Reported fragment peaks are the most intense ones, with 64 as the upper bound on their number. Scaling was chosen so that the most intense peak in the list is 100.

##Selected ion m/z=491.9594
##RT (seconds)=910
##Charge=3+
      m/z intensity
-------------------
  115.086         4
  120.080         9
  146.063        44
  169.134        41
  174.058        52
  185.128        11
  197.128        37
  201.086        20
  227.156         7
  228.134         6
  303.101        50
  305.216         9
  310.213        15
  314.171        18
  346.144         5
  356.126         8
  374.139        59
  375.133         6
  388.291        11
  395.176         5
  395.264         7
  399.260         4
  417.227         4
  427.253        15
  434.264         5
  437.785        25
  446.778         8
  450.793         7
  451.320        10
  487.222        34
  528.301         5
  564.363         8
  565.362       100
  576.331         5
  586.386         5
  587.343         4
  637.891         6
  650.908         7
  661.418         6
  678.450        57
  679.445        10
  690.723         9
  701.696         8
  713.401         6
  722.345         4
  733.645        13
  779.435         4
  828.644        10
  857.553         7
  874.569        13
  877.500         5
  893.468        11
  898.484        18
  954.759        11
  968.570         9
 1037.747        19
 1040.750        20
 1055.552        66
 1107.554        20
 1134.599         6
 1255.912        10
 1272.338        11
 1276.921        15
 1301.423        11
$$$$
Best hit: (+42.01)-MEALIPVINK(+304.21) [high, 99%]
Formula: C61[13C]7H117N13[15N]2O18S
Calculated mass: 1472.8597 Da
Mass error: -2.3 ppm
Bonds covered: 8 of 9
Organism: Homo sapiens
Observed mass: 1472.856 Da
Residues whose order the peaks leave open: P6-V7
Identified fragments: 146.063 a1; 169.134 PV-CO internal; 174.058 b1; 185.128 AL internal; 197.128 PV internal; 201.086 EA internal; 228.134 IN internal; 303.101 b2; 305.216 intact tag; 310.213 IPV internal; 314.171 EAL internal; 346.144 a3; 356.126 b3-H2O; 374.139 b3; 395.264 ALIP internal; 427.253 EALI internal; 437.785 y5²⁺; 451.320 y1; 487.222 b4; 565.362 y2; 586.386 y8²⁺; 650.908 y9²⁺; 661.418 y3-NH3; 678.450 y3; 857.553 y5-NH3; 874.569 y5

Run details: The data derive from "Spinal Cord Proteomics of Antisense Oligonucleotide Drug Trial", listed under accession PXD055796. Organism of origin: Homo sapiens. Cleavage enzyme: trypsin. MS instrument: Orbitrap Astral | fragmentation: HCD.